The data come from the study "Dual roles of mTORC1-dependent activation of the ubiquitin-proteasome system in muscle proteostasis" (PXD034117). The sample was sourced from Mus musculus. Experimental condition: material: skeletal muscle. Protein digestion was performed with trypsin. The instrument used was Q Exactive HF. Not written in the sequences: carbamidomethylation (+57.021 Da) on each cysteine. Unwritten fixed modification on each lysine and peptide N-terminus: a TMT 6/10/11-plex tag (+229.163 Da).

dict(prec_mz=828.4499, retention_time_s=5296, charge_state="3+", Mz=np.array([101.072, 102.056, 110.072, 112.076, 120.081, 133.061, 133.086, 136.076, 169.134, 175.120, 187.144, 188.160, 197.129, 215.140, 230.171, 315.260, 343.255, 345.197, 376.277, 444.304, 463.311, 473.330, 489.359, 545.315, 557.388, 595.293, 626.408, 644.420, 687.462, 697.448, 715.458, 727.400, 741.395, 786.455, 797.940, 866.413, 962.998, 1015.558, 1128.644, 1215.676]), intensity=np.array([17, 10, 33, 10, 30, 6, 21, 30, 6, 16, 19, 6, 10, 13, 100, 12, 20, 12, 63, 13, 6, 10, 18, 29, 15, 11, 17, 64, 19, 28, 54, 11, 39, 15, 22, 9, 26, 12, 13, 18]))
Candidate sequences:
  LSDLQTQLSHEIQSDVLTIN	99%
Backbone bonds with an ion: 10 of 19
Annotated peaks: {"133.061": "y1", "343.255": "b1", "545.315": "b3", "786.455": "b5", "1015.558": "b7", "1128.644": "b8", "1215.676": "b9", "741.395": "b11++", "797.940": "b12++", "962.998": "b15++", "315.260": "a1", "101.072": "imm(Q)", "102.056": "imm(E)", "110.072": "imm(H)", "230.171": "whole tag"}